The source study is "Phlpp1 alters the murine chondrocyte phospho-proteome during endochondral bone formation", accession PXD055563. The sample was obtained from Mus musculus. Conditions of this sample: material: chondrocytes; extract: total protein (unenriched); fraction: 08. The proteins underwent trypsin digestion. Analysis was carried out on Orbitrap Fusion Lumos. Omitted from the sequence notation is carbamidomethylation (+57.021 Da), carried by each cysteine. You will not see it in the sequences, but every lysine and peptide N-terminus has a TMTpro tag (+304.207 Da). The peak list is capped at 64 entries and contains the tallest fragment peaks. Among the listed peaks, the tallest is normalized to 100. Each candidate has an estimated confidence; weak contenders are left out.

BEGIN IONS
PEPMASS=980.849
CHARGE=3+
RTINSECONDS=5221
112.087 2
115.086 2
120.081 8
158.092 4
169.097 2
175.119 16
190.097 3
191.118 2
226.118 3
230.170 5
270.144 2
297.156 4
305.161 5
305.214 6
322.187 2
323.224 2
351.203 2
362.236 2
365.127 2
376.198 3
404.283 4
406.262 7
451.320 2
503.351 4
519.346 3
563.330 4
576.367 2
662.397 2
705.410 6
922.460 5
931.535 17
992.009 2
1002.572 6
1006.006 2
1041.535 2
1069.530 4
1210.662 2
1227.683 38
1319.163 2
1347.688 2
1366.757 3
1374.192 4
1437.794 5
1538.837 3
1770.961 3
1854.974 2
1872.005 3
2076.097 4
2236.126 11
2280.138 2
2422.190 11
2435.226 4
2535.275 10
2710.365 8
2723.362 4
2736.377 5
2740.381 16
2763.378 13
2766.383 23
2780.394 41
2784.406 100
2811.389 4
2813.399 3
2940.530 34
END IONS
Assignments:
- y1 +R, 175.119
- y2 +F, 322.187
- y5 +GLA, 563.330
- y6 +V, 662.397
- y9 +PAT, 931.535
- y10 +A, 1002.572
- y12 +PQ, 1227.683
- y17, 1770.961
- y18 +T, 1872.005
- y20 +GF, 2076.097
- y21 +C, 2236.126
- y23 +GE, 2422.190
- y24 +L, 2535.275
- b1 +T, 406.262
- b2 +L, 519.346
- b3 +G, 576.367
- b4 +E, 705.410
- b6 +CG, 922.460
- b7 +F, 1069.530
- b21, 2435.226
- y1-NH3, 158.092
- y2-NH3, 305.161
- y3-NH3, 376.198
- y12-NH3, 1210.662
- y13-NH3, 1366.757
- y14-NH3, 1437.794
- y15-NH3, 1538.837
- y18-NH3, 1854.974
- a7, 1041.535
- precursor, 2940.530
- int AP, 169.097
- int PQ, 226.118
- int PAT, 270.144
- int PQA, 297.156
- int CGF, 365.127
- R-NH3 immonium, 112.087
- F immonium, 120.081
- intact tag, 305.214
ID: TLGECGFTSQTARPQAPATVGLAFR, confident
PTMs: only the fixed ones
Molecular formula: C122[13C]7H207N35[15N]2O39S
Backbone bonds with an ion: 16 of 24
Source protein: Elongin-B (Elob, P62869)
Species: Mus musculus
Precursor neutral mass: 2939.525 Da
Order not shown by the fragments: S9-R13, P14-Q15, P17-T19, L22-A23